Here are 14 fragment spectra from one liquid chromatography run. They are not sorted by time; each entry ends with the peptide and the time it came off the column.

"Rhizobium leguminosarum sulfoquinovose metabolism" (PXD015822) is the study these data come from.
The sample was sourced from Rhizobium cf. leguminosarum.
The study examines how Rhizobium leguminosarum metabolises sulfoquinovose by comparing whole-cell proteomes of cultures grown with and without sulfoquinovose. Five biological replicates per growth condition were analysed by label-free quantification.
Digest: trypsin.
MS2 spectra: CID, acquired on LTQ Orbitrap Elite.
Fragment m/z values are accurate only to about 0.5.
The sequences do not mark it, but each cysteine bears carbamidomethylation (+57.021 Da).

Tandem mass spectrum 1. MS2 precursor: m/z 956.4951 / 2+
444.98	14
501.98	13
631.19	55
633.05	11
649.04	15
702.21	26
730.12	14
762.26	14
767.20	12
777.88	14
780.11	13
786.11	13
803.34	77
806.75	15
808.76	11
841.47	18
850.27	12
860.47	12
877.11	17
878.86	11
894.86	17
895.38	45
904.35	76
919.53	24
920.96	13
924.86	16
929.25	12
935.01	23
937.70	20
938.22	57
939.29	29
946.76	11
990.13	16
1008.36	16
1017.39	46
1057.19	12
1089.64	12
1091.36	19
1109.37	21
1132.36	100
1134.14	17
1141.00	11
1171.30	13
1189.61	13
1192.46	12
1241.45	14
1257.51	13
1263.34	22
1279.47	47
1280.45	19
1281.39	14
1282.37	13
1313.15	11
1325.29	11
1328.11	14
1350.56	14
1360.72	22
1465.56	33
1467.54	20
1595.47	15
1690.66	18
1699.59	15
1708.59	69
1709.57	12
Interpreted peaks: y4 (444.98), y5 (631.19), y6 (702.21), y7 (803.34), y8 (904.35), y9 (1017.39), y10 (1132.36), y11 (1279.47), y12 (1350.56), y13 (1465.56), y14++ (806.75), y15 (1699.59), y15++ (850.27), b6 (633.05), b7 (780.11), b8 (895.38), b9 (1008.36), b10 (1109.37), b13 (1467.54), b15 (1708.59), b7-H2O (762.26), b10-H2O (1091.36), b11-H2O (1192.46), b15-H2O (1690.66), y11 M+1 (1280.45), b15 M+1 (1709.57)
Putative peptide: VLSFDAFDLTTAWQLGK
Conf.: 99%
RT (min): 112.2

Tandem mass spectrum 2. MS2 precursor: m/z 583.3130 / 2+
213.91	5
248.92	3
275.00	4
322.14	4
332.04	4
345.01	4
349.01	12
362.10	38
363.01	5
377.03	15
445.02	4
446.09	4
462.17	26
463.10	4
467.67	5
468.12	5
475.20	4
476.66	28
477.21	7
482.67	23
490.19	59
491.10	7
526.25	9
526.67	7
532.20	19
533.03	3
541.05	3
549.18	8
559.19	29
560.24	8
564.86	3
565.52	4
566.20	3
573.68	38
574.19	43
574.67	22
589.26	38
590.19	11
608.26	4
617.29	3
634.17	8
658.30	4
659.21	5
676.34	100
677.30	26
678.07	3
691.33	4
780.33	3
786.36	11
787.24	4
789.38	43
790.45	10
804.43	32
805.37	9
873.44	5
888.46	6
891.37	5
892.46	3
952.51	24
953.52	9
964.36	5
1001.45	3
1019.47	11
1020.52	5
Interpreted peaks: y2 (275.00), y3 (362.10), y4 (475.20), y5 (532.20), y6 (589.26), y7 (676.34), y8 (789.38), y9 (952.51), y9++ (476.66), y10++ (526.25), b3 (213.91), b4 (377.03), b5 (490.19), b7 (634.17), b8 (691.33), b9 (804.43), b10 (891.37), b11 (1019.47), y7-H2O (658.30), y7-NH3 (659.21), b6-H2O (559.19), b9-H2O (786.36), b10-H2O (873.44), b11-H2O (1001.45), a5 (462.17), parent-H2O++ (574.19), y3 M+1 (363.01), b5 M+1 (491.10), y5 M+1 (533.03), b6-H2O M+1 (560.24), y6 M+1 (590.19), y7 M+1 (677.30), b9-H2O M+1 (787.24), y8 M+1 (790.45), b9 M+1 (805.37), b10 M+1 (892.46), y9 M+1 (953.52), b11 M+1 (1020.52)
Putative peptide: GGVYLSGGISQK
Conf.: 99%
RT (min): 33.9

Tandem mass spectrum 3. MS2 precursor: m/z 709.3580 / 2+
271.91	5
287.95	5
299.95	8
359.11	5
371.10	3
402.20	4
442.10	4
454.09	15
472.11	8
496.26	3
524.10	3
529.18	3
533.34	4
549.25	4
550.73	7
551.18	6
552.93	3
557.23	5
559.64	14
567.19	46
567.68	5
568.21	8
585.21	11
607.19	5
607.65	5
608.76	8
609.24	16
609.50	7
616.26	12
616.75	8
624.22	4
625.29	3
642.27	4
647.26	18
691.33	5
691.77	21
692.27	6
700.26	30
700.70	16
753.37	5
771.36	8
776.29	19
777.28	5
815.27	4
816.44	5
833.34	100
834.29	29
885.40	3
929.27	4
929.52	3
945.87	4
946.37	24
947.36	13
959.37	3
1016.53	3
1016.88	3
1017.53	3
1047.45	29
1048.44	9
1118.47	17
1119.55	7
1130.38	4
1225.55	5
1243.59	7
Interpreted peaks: y3 (402.20), y4 (533.34), y5 (647.26), y6 (776.29), y7 (833.34), y8 (946.37), y9 (1047.45), y10 (1118.47), y10++ (559.64), y11++ (616.26), b3 (299.95), b4 (371.10), b5 (472.11), b6 (585.21), b7 (642.27), b8 (771.36), b9 (885.40), b10 (1016.53), b11 (1130.38), b12 (1243.59), y7-H2O (815.27), y8-NH3 (929.27), b5-H2O (454.09), b6-H2O (567.19), b7-H2O (624.22), b8-H2O (753.37), b12-H2O (1225.55), a6 (557.23), parent-H2O++ (700.26), y6 M+1 (777.28), y7 M+1 (834.29), y8 M+1 (947.36), y9 M+1 (1048.44), y10 M+1 (1119.55)
Putative peptide: DAIATIGENMNLR
Conf.: 99%
RT (min): 69.7

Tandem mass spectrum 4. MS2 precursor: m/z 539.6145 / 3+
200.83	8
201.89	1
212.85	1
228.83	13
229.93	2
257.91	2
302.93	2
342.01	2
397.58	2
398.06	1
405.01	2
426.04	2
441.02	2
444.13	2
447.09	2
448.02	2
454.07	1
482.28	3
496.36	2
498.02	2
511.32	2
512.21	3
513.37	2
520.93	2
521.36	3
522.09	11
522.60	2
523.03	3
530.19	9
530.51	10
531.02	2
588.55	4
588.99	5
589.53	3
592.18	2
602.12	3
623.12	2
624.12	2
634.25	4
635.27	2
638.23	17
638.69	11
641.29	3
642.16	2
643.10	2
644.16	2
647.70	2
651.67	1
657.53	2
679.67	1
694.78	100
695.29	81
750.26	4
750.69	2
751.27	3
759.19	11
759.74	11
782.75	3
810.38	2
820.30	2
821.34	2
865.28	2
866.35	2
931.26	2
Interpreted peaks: y10++ (638.23), y11++ (694.78), y12++ (759.19), b2 (228.83)
Putative peptide: VEIVTHEWAEYLK
Conf.: 99%
RT (min): 71.5

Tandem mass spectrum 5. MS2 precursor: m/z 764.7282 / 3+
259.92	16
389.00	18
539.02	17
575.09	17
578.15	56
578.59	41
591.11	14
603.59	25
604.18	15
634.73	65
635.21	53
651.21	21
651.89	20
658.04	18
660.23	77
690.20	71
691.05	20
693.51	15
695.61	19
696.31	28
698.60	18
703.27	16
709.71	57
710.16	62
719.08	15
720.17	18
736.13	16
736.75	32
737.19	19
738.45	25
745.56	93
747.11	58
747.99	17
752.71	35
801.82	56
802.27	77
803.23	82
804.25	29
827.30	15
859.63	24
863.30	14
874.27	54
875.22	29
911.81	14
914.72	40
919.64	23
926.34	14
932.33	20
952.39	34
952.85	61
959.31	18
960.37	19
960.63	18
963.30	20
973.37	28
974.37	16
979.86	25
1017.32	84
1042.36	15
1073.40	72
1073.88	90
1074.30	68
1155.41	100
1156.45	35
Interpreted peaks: y2 (259.92), y3 (389.00), y5 (575.09), y6 (690.20), y7 (803.23), y8 (874.27), y9 (973.37), y12++ (658.04), b6 (737.19), b10++ (539.02), b11++ (603.59), b12++ (660.23), b13++ (710.16), b14++ (745.56), b15++ (802.27), b16++ (859.63), b18++ (952.85), b19++ (1017.32), b20++ (1073.88), b6-H2O (719.08), b6-NH3 (720.17), b9-H2O (960.37), b12-H2O++ (651.21), y6 M+1 (691.05), y7 M+1 (804.25), y8 M+1 (875.22), y9 M+1 (974.37)
Putative peptide: DENQLHAAVVELVALDDAEIK
Conf.: 99%
RT (min): 105.7

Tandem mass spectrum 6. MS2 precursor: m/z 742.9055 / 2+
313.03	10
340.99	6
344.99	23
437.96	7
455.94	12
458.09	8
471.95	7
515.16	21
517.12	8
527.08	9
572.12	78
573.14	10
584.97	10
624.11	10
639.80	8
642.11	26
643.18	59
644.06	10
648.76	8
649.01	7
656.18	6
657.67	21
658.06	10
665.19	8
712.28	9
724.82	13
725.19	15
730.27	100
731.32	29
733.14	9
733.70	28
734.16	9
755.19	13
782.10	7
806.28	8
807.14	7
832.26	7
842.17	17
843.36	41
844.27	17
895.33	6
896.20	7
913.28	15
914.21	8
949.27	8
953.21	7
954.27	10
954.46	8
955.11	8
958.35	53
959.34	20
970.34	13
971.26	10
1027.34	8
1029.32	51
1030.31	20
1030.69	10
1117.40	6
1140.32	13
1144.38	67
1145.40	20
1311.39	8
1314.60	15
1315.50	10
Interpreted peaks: y3 (344.99), y4 (458.09), y5 (515.16), y6 (572.12), y7 (643.18), y8 (730.27), y9 (843.36), y10 (958.35), y11 (1029.32), y12 (1144.38), y14 (1314.60), y14++ (657.67), b4 (340.99), b5 (455.94), b6 (527.08), b7 (642.11), b8 (755.19), b9 (842.17), b10 (913.28), b11 (970.34), b12 (1027.34), b13 (1140.32), y14-H2O++ (648.76), b5-H2O (437.96), b7-H2O (624.11), b10-H2O (895.33), b10-NH3 (896.20), a4 (313.03), parent-H2O++ (733.70), y6 M+1 (573.14), y7 M+1 (644.06), y8 M+1 (731.32), y9 M+1 (844.27), b10 M+1 (914.21), y10 M+1 (959.34), b11 M+1 (971.26), y11 M+1 (1030.31), y12 M+1 (1145.40), y14 M+1 (1315.50)
Putative peptide: AVGLDADLSAGGLGLR
Conf.: 99%
RT (min): 78.1

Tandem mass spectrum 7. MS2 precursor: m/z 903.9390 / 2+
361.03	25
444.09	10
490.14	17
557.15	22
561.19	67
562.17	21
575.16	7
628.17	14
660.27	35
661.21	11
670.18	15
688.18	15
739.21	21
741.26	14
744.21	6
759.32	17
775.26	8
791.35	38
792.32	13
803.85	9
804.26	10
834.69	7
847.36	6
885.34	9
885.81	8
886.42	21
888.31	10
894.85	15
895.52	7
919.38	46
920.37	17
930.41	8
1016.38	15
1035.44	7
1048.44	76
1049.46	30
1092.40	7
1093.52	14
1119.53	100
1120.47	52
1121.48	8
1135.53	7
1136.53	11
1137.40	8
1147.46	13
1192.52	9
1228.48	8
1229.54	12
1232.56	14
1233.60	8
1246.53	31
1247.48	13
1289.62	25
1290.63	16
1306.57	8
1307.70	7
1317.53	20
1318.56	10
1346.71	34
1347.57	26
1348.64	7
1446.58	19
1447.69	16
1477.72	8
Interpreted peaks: y3 (361.03), y4 (490.14), y5 (561.19), y6 (660.27), y7 (791.35), y8 (919.38), y9 (1048.44), y10 (1119.53), y11 (1232.56), y12 (1289.62), y13 (1346.71), y14 (1477.72), y14++ (739.21), y15++ (804.26), y16++ (847.36), b6 (575.16), b7 (688.18), b8 (759.32), b9 (888.31), b10 (1016.38), b11 (1147.46), b12 (1246.53), b13 (1317.53), b14 (1446.58), b6-H2O (557.15), b7-H2O (670.18), b8-H2O (741.26), b12-H2O (1228.48), b12-NH3 (1229.54), parent-H2O++ (894.85), y5 M+1 (562.17), y6 M+1 (661.21), y7 M+1 (792.32), y8 M+1 (920.37), y9 M+1 (1049.46), y10 M+1 (1120.47), y11 M+1 (1233.60), b12 M+1 (1247.48), y12 M+1 (1290.63), b13 M+1 (1318.56), y13 M+1 (1347.57), b14 M+1 (1447.69)
Putative peptide: ISEMGGLAEQMVAESVR
Conf.: 98%
RT (min): 84.7

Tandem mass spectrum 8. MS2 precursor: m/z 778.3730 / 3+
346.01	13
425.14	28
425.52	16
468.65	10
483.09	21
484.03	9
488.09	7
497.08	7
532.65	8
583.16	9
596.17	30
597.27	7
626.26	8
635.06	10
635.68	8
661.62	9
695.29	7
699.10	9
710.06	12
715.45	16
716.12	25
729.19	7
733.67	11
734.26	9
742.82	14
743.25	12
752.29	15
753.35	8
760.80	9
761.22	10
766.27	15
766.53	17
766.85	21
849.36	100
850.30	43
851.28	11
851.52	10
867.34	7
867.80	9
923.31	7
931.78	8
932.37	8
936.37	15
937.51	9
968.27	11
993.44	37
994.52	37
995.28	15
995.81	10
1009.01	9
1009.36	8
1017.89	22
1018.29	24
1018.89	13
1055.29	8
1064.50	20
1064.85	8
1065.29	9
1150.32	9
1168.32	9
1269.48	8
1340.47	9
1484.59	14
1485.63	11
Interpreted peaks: y3 (346.01), y4 (483.09), y5 (596.17), y6 (695.29), y7 (752.29), y8 (849.36), y8++ (425.14), y9 (936.37), y9++ (468.65), y10 (993.44), y10++ (497.08), y11 (1064.50), y11++ (532.65), y17++ (867.80), y18++ (932.37), y20++ (1018.29), b9 (968.27), b10 (1055.29), b11 (1168.32), b12 (1269.48), b12++ (635.06), b13 (1340.47), b14++ (699.10), b15 (1484.59), b15++ (742.82), b20++ (994.52), y10-H2O++ (488.09), y20-H2O++ (1009.01), b12-H2O++ (626.26), b15-H2O++ (733.67), y12++ or b6-NH3 (583.16), y4 M+1 (484.03), y5 M+1 (597.27), y7 M+1 (753.35), y8 M+1 (850.30), y9 M+1 (937.51), b15 M+1 (1485.63)
Putative peptide: GLQGDEHCASITAGSPGVLHGNR
Conf.: 99%
RT (min): 32.7

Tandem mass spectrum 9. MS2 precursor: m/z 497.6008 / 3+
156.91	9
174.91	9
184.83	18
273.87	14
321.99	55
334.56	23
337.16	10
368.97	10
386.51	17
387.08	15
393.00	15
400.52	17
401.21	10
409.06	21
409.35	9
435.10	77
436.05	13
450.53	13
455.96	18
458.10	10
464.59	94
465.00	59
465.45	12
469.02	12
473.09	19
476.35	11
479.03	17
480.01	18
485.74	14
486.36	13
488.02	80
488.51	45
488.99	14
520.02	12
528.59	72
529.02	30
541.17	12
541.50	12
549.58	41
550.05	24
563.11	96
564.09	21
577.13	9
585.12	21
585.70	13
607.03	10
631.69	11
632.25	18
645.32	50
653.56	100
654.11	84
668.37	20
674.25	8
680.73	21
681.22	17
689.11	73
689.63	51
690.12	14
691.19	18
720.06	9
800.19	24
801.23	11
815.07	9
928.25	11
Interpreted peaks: y1 (174.91), y2 (321.99), y3 (435.10), y4 (563.11), y5 (691.19), y8++ (549.58), y10++ (653.56), y11++ (689.11), b2 (184.83), b4 (393.00), b7 (800.19), b7++ (400.52), b8 (928.25), b8++ (464.59), b9++ (528.59), b10++ (585.12), a2 or y1-H2O (156.91), y3 M+1 (436.05), y4 M+1 (564.09), b7 M+1 (801.23)
Putative peptide: LAAHPYFQQLFR
Conf.: 99%
RT (min): 61.9

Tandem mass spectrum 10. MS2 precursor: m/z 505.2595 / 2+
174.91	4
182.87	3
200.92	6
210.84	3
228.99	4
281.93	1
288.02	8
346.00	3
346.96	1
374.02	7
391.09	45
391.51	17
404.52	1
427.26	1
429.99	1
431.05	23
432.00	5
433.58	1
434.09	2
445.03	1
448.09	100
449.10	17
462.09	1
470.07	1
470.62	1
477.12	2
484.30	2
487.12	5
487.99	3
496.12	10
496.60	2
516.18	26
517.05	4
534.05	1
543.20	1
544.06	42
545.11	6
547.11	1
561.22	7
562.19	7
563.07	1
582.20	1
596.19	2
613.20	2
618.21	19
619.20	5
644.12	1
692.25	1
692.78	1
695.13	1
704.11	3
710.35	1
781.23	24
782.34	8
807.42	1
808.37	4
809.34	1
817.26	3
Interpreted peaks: y1 (174.91), y2 (288.02), y3 (448.09), y4 (561.22), y5 (618.21), y6 (781.23), y6++ (391.09), b2 (228.99), b4 (449.10), b5 (562.19), b2-H2O (210.84), b3-H2O (374.02), b6-H2O (704.11), b7-H2O (817.26), a2 (200.92), b4-H2O or y3-NH3 (431.05), parent-H2O++ (496.12), b5 M+1 (563.07), y5 M+1 (619.20), y6 M+1 (782.34)
Putative peptide: EVYGICLR
Conf.: 99%
RT (min): 50.1

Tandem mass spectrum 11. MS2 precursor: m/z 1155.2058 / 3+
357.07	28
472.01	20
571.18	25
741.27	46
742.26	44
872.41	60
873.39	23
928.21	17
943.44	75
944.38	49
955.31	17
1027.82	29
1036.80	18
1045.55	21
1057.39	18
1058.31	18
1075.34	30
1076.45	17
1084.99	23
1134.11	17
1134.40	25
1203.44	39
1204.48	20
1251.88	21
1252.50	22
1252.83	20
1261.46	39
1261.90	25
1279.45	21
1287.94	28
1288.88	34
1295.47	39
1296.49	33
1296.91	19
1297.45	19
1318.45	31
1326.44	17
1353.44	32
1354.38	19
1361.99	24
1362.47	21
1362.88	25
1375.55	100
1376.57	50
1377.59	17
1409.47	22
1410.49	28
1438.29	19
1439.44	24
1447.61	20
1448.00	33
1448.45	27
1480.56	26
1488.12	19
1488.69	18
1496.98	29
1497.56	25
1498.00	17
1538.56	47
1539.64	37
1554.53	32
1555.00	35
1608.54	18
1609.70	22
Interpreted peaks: y3 (357.07), y5 (571.18), y7 (741.27), y8 (872.41), y9 (943.44), y11 (1203.44), y12 (1318.45), y13 (1375.55), y14 (1538.56), y19++ (1027.82), y20++ (1084.99), y26++ (1448.00), b9 (1075.34), b11 (1295.47), b12 (1409.47), b13 (1480.56), b14 (1608.54), b22++ (1261.46), b23++ (1296.91), b24++ (1361.99), b27++ (1496.98), b28++ (1554.53), b9-H2O (1057.39), b22-H2O++ (1251.88), y4 or y9++ (472.01), b8 or y17++ (928.21), b23-NH3++ or b23-H2O++ (1287.94), y8 M+1 (873.39), y9 M+1 (944.38), b9 M+1 (1076.45), y13 M+1 (1376.57), y14 M+1 (1539.64), b14 M+1 (1609.70)
Putative peptide: VLDKNEDNFGYNAQTSEYGDM(ox)IAMGIVDPLK
Conf.: 99%
RT (min): 91.7

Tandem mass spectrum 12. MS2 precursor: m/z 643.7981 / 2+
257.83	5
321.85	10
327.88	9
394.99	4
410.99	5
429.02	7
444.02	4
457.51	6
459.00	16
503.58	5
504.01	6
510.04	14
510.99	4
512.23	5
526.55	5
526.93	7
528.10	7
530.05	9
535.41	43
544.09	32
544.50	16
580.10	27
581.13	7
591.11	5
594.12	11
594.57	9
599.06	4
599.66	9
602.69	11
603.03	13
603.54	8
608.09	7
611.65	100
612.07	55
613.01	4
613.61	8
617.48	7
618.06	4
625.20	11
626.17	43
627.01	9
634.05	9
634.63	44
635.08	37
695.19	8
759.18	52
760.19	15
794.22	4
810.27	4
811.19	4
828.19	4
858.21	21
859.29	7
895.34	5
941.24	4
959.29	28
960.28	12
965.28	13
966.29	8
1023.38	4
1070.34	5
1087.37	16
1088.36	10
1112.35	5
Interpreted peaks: y3 (459.00), y4 (530.05), y6 (759.18), y7 (858.21), y8 (959.29), y9 (1087.37), y9++ (544.09), y10++ (608.09), b3 (327.88), b4 (429.02), b5 (528.10), b8 (828.19), b9 (965.28), b10 (1112.35), y8-H2O (941.24), y9-NH3 (1070.34), b4-H2O (410.99), b5-H2O (510.04), b6-H2O (625.20), b6-NH3 (626.17), b8-H2O (810.27), b8-NH3 (811.19), parent-H2O++ (634.63), b5-H2O M+1 (510.99), b6-NH3 M+1 (627.01), y6 M+1 (760.19), y7 M+1 (859.29), y8 M+1 (960.28), b9 M+1 (966.29), y9 M+1 (1088.36)
Putative peptide: AQQTVDNAHM(ox)R
Conf.: 99%
RT (min): 16.8

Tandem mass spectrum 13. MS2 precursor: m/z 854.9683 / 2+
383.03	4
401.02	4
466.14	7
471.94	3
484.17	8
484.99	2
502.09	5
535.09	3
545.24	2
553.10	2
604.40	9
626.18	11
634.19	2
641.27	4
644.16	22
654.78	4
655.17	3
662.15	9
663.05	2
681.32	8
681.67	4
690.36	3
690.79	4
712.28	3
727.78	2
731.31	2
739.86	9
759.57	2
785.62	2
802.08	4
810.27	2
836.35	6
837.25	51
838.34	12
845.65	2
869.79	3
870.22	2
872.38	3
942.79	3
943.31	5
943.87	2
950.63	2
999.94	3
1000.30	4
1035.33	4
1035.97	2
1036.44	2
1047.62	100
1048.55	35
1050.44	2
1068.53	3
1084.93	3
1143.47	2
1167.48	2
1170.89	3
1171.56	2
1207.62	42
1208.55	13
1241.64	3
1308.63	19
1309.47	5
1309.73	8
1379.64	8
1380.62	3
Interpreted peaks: y7 (641.27), y9 (837.25), y10 (950.63), y11 (1047.62), y12 (1207.62), y12++ (604.40), y13 (1308.63), y13++ (654.78), y14 (1379.64), y14++ (690.36), y15++ (739.86), b4 (401.02), b5 (502.09), b6 (662.15), b8 (872.38), b10 (1068.53), b11 (1167.48), y14-H2O++ (681.32), b4-H2O (383.03), b5-H2O (484.17), b6-H2O (644.16), b10-H2O (1050.44), a6 (634.19), b5-H2O M+1 (484.99), b6 M+1 (663.05), y9 M+1 (838.34), y11 M+1 (1048.55), y12 M+1 (1208.55), y13 M+1 (1309.47)
Putative peptide: ETVATCPIPVVIAGGPK
Conf.: 99%
RT (min): 71.5

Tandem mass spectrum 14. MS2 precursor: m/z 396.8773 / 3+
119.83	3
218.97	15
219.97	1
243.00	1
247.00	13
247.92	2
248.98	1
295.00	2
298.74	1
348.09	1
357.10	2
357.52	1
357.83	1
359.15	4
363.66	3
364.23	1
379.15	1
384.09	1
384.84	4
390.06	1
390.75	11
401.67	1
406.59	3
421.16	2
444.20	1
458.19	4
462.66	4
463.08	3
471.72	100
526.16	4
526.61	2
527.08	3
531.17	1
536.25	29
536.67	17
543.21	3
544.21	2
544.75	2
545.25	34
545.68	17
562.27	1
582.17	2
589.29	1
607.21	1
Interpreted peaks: y3 (359.15), y4 (458.19), y6++ (363.66), y7++ (421.16), y8++ (471.72), y9++ (545.25), b2 (247.00), y8-H2O++ (462.66), y9-H2O++ (536.25), b7-H2O++ (406.59), a2 (218.97), parent-H2O+++ (390.75), imm F (119.83)
Putative peptide: VFTDHMVLAR
Conf.: 99%
RT (min): 41.3